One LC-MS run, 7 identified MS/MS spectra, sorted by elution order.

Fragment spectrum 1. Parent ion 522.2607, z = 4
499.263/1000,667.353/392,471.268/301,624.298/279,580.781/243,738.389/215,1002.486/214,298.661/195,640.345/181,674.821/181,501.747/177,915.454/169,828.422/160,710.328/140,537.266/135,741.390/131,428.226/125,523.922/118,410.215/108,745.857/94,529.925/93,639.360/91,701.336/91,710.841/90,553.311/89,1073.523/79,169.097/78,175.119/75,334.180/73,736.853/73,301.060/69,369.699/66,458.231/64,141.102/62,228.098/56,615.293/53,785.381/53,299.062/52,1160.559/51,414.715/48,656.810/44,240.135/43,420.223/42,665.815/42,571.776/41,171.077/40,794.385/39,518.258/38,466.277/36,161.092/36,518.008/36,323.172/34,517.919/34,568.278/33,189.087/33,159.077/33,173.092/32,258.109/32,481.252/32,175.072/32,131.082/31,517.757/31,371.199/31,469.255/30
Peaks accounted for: 499.263 -> b5 | 667.353 -> b7 | 471.268 -> a5 | 624.298 -> y12++ | 580.781 -> y11++ | 738.389 -> b8 | 1002.486 -> y9 | 298.661 -> b6++ | 640.345 -> y5 | 674.821 -> y13++ | 501.747 -> y9++ | 915.454 -> y8 | 828.422 -> y7 | 537.266 -> y10++ | 741.390 -> y6 | 428.226 -> b4 | 410.215 -> b4-H2O | 745.857 -> y15++ | 529.925 -> y16+++ | 639.360 -> a7 | 701.336 -> y14-H2O++ | 553.311 -> y4 | 1073.523 -> y10 | 169.097 -> internal AP | 175.119 -> y1 | 334.180 -> b7++ | 736.853 -> y15-H2O++ | 369.699 -> b8++ | 458.231 -> y8++ | 141.102 -> internal AP-CO | 615.293 -> y12-H2O++ | 785.381 -> y16-H2O++ | 1160.559 -> y11 | 414.715 -> y7++ | 240.135 -> internal APA | 420.223 -> b9++ | 665.815 -> y13-H2O++ | 571.776 -> y11-H2O++ | 171.077 -> internal TS-H2O | 794.385 -> y16++ | 518.258 -> parent-NH3++++ M+1 | 466.277 -> y3 | 161.092 -> internal TS-CO | 518.008 -> parent-NH3++++ | 189.087 -> internal TS | 159.077 -> internal SA | 173.092 -> internal AT | 481.252 -> b5-H2O | 175.072 -> internal SS | 131.082 -> internal SA-CO | 517.757 -> parent-H2O++++ | 371.199 -> y6++
Call: RSPSAPAATSSASSSTSSYKR
Est. probability: 99%
Other contenders: none

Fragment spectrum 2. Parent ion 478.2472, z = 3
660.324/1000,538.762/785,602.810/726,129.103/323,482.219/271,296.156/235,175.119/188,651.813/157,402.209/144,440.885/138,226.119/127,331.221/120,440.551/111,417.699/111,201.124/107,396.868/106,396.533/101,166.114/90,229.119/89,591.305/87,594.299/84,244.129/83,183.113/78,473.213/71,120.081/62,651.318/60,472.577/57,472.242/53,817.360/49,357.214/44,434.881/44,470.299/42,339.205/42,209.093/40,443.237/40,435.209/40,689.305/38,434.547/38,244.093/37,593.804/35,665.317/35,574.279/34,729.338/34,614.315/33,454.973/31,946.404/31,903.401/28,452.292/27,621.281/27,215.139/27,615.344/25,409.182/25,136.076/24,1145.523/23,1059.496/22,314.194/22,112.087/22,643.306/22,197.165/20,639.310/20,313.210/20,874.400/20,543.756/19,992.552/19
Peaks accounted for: 660.324 -> y10++ | 538.762 -> y8++ | 602.810 -> y9++ | 482.219 -> y7++ | 296.156 -> y4++ | 175.119 -> y1 | 651.813 -> y10-NH3++ | 402.209 -> y9+++ | 440.885 -> y10+++ M+1 | 331.221 -> y2 | 440.551 -> y10+++ | 417.699 -> y6++ | 201.124 -> a2 | 166.114 -> y2++ | 229.119 -> b2 | 591.305 -> y4 | 594.299 -> y9-NH3++ | 244.129 -> internal DK | 473.213 -> y7-H2O++ | 651.318 -> y10-H2O++ | 472.577 -> parent-H2O+++ M+1 | 472.242 -> parent-H2O+++ | 817.360 -> y6-NH3 | 357.214 -> b3 | 470.299 -> b4 | 339.205 -> b3-H2O | 443.237 -> y3-NH3 | 689.305 -> y5-NH3 | 244.093 -> internal QD | 593.804 -> y9-H2O++ | 574.279 -> y4-NH3 | 946.404 -> y7-NH3 | 452.292 -> b4-H2O | 409.182 -> y6-NH3++ | 1059.496 -> y8-NH3 | 314.194 -> y2-NH3 | 112.087 -> imm(R-NH3) | 313.210 -> y2-H2O
Call: IDKLEQDMERR
Est. probability: 99%
Other contenders: none

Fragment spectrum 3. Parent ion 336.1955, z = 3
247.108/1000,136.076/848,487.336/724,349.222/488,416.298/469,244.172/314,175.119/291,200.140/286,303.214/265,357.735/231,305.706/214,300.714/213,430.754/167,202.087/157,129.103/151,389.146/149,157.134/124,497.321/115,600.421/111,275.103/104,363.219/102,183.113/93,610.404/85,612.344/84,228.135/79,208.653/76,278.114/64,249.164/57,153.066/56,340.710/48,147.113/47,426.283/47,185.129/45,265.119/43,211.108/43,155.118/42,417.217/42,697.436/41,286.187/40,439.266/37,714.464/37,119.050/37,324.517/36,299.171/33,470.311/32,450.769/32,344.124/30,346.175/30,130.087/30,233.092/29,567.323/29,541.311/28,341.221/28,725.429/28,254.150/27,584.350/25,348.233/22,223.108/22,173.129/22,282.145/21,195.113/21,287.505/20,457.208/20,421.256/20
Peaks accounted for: 136.076 -> imm(Y) | 487.336 -> y4 | 349.222 -> y6-NH3++ | 416.298 -> y3 | 244.172 -> y4++ | 175.119 -> y1 | 200.140 -> y3-NH3++ | 303.214 -> y2 | 357.735 -> y6++ | 300.714 -> y5++ | 430.754 -> y7-NH3++ | 389.146 -> b3-H2O | 157.134 -> internal LA-CO | 600.421 -> y5 | 275.103 -> b2-H2O | 228.135 -> internal NL | 208.653 -> y3++ | 278.114 -> internal YN | 185.129 -> internal LA | 265.119 -> a2 | 697.436 -> y6-NH3 | 286.187 -> y2-NH3 | 439.266 -> y7++ | 714.464 -> y6 | 299.171 -> internal NLA | 470.311 -> y4-NH3
Call: EYNLALKR
Est. probability: 99%
Other contenders: none

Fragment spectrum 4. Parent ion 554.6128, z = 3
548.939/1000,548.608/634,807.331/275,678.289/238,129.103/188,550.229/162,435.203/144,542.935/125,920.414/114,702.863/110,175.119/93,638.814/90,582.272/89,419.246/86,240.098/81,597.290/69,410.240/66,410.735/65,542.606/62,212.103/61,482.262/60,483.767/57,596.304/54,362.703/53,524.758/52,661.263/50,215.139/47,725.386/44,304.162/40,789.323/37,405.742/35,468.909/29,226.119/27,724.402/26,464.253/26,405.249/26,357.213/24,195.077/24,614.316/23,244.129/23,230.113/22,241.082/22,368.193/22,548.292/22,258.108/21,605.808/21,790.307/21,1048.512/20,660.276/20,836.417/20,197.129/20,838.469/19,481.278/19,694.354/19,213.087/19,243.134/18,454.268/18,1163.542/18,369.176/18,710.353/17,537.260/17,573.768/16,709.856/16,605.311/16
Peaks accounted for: 548.939 -> parent-NH3+++ | 548.608 -> parent-H2O+++ | 807.331 -> y6 | 678.289 -> y5 | 550.229 -> y4 | 435.203 -> y3 | 920.414 -> y7 | 702.863 -> y11++ | 175.119 -> y1 | 638.814 -> y10++ | 582.272 -> y9++ | 419.246 -> b7-H2O++ | 240.098 -> b2-H2O | 597.290 -> b5-NH3 | 482.262 -> b4-NH3 | 483.767 -> b8-H2O++ | 596.304 -> b5-H2O | 362.703 -> b6-H2O++ | 524.758 -> y8++ | 661.263 -> y5-NH3 | 215.139 -> internal LE-CO | 725.386 -> b6-NH3 | 304.162 -> y2 | 789.323 -> y6-H2O | 468.909 -> y11+++ | 724.402 -> b6-H2O | 357.213 -> internal KID | 614.316 -> b5 | 244.129 -> internal DK | 230.113 -> a2 | 241.082 -> b2-NH3 | 368.193 -> b3-H2O | 548.292 -> b9-NH3++ | 258.108 -> b2 | 605.808 -> b10-NH3++ | 790.307 -> y6-NH3 | 1048.512 -> y8 | 660.276 -> y5-H2O | 838.469 -> b7-NH3 | 481.278 -> b4-H2O | 694.354 -> y11-NH3++ | 243.134 -> internal LE | 1163.542 -> y9 | 369.176 -> b3-NH3 | 605.311 -> b10-H2O++
Call: QEKIDKLEQDMER
Est. probability: 99%
Other contenders: none

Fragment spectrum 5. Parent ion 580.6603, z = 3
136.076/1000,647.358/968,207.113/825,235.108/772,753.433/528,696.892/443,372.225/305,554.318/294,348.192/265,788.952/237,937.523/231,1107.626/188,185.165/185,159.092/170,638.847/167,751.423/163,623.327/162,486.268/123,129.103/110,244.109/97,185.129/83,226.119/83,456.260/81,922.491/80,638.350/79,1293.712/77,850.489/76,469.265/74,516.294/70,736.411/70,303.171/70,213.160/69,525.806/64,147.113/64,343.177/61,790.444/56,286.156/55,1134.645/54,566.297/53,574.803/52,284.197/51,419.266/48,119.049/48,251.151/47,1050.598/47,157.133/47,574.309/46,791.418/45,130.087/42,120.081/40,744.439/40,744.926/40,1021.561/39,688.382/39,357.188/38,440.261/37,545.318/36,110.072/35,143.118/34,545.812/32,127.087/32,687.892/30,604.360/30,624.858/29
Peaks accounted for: 136.076 -> imm(Y) | 647.358 -> y11++ | 207.113 -> a2 | 235.108 -> b2 | 753.433 -> y13++ | 696.892 -> y12++ | 372.225 -> y3 | 554.318 -> y10++ | 348.192 -> b3 | 788.952 -> y14++ | 937.523 -> y8 | 1107.626 -> y10 | 185.165 -> internal LV-CO | 159.092 -> imm(W) | 638.847 -> y11-NH3++ | 751.423 -> y6 | 623.327 -> y5 | 486.268 -> y4 | 129.103 -> y1-H2O | 244.109 -> internal WG | 185.129 -> internal AL | 226.119 -> internal PQ | 456.260 -> internal LVWG | 638.350 -> y11-H2O++ | 1293.712 -> y11 | 850.489 -> y7 | 469.265 -> y8++ | 213.160 -> internal LV | 525.806 -> y9++ | 147.113 -> y1 | 343.177 -> internal VWG | 286.156 -> internal VW | 284.197 -> internal ALV | 1050.598 -> y9 | 157.133 -> internal AL-CO | 130.087 -> y1-NH3 | 744.926 -> y13-NH3++ | 688.382 -> y12-NH3++ | 545.318 -> y10-H2O++ | 110.072 -> imm(H) | 687.892 -> y12-H2O++
Call: YALVWGLSVKHNPQK
Est. probability: 99%
Other contenders: none

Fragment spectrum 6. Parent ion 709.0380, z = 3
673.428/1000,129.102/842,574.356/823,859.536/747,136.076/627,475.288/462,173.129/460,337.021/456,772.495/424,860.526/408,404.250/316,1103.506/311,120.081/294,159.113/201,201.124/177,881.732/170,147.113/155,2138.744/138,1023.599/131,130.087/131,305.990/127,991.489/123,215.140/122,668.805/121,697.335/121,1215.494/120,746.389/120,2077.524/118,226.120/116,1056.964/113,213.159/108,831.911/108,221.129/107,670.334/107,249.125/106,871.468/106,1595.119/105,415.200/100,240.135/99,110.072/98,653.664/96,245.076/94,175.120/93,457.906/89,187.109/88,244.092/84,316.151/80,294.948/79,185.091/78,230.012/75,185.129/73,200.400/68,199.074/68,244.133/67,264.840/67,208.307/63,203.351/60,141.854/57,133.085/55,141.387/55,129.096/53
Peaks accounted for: 673.428 -> y7 | 129.102 -> y1-H2O | 574.356 -> y6 | 859.536 -> y9 | 136.076 -> imm(Y) | 475.288 -> y5 | 772.495 -> y8 | 404.250 -> y4 | 1103.506 -> b10 | 120.081 -> imm(F) | 159.113 -> y3++ | 147.113 -> y1 | 130.087 -> y1-NH3 | 668.805 -> b12-NH3++ | 746.389 -> b7 | 187.109 -> internal SV | 244.092 -> internal EN
Call: VKAENGFQDNYSVVVASGLK
Est. probability: 99%
Other contenders: none

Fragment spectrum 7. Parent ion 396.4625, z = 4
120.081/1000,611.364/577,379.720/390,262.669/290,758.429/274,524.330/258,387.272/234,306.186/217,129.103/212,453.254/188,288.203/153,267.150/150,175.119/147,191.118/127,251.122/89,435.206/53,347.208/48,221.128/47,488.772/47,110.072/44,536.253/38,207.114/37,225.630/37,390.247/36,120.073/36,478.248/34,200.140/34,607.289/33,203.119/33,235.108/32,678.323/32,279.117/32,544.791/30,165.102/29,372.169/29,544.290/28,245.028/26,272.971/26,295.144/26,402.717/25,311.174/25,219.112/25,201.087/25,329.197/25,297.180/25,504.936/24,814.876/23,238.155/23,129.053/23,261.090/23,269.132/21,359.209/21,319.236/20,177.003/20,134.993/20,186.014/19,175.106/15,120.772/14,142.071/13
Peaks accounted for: 120.081 -> imm(F) | 611.364 -> y5 | 379.720 -> y6++ | 262.669 -> y4++ | 758.429 -> y6 | 524.330 -> y4 | 387.272 -> y3 | 306.186 -> y5++ | 453.254 -> y7++ | 288.203 -> y2 | 175.119 -> y1 | 191.118 -> internal AF-CO | 251.122 -> internal FM-CO | 347.208 -> b3 | 488.772 -> y8++ | 110.072 -> imm(H) | 536.253 -> internal KFME | 207.114 -> internal FS-CO | 478.248 -> b4 | 200.140 -> b2 | 607.289 -> b5 | 235.108 -> internal FS | 678.323 -> b6 | 279.117 -> internal FM | 544.791 -> y9-H2O++ M+1 | 165.102 -> b3-H2O++ | 372.169 -> internal FSH | 544.290 -> y9-H2O++ | 295.144 -> b5-H2O++ | 219.112 -> internal AF | 201.087 -> internal EA | 329.197 -> b3-H2O | 297.180 -> y5-H2O++ | 261.090 -> internal ME
Call: AKFMEAFFSHVLR
Est. probability: 99%
Other contenders: none

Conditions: The material is from Homo sapiens. Proteins were subjected to digestion with trypsin. Peptide fragmentation: HCD.